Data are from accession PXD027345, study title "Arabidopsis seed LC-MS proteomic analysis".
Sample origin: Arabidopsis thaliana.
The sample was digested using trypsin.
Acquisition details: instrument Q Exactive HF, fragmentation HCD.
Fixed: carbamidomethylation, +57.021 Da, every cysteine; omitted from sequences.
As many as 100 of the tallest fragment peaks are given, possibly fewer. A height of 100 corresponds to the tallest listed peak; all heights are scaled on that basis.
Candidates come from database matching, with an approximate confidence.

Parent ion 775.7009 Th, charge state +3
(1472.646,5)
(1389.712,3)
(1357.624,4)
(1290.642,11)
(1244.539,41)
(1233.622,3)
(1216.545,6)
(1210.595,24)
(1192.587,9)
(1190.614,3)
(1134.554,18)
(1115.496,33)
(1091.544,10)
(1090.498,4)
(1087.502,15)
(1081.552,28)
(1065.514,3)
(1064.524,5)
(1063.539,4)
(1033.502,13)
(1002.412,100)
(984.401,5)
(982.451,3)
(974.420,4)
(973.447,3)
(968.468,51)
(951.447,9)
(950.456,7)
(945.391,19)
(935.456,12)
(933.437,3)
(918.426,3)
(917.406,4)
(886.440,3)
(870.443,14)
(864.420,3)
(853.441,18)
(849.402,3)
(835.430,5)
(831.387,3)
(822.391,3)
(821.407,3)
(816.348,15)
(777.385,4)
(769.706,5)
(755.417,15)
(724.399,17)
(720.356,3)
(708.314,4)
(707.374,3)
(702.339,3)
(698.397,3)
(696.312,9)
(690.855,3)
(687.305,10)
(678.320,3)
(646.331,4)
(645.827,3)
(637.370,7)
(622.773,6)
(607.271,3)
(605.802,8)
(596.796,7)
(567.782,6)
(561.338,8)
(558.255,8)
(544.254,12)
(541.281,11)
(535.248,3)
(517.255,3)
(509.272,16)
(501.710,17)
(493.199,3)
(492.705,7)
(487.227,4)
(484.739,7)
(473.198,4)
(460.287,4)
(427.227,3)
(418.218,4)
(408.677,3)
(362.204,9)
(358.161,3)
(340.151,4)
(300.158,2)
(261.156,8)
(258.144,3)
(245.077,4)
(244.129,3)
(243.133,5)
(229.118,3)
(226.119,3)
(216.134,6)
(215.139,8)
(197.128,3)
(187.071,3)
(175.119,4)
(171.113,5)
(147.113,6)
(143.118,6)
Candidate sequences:
1) SGGERAEEEGIEIDESKFTNK, very high
Modifications: none | Molecular formula: C96H153N27O40 | Calculated monoisotopic mass: 2324.0768 Da | Backbone bonds with an ion: 15 of 20 | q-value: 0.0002 | Observed mass: 2324.081 Da | Residues the ladder does not order: S1-R5, A6-E7
Peak annotations:
  143.12 GI-CO internal
  147.11 y1
  171.11 GI internal
  187.07 GE internal
  215.14 IE-CO internal
  216.13 SK internal
  229.12 ID internal
  243.13 IE internal
  244.13 y2-NH3
  245.08 DE internal
  261.16 y2
  300.16 EGI internal
  340.15 EID-H2O internal
  358.16 EID internal
  362.20 y3
  408.68 b8++
  418.22 y7-H2O++
  427.23 y7++
  473.20 b9++
  484.74 y8++
  487.23 b5
  492.71 b10-H2O++
  493.20 b10-NH3++
  501.71 b10++
  509.27 y4
  541.28 y9++
  596.80 y10-H2O++
  605.80 y10++
  622.77 b12++
  637.37 y5
  687.31 b7
  690.86 y12++
  707.37 y6-NH3
  724.40 y6
  816.35 b8
  835.43 y7-H2O
  853.44 y7
  945.39 b9
  950.46 y8-H2O
  951.45 y8-NH3
  968.47 y8
  973.45 b18-H2O++
  974.42 a10
  982.45 b18++
  984.40 b10-H2O
  1002.41 b10
  1063.54 y9-H2O
  1064.52 y9-NH3
  1081.55 y9
  1087.50 a11
  1115.50 b11
  1192.59 y10-H2O
  1210.60 y10
  1216.55 a12
  1244.54 b12
  1357.62 b13
  1472.65 b14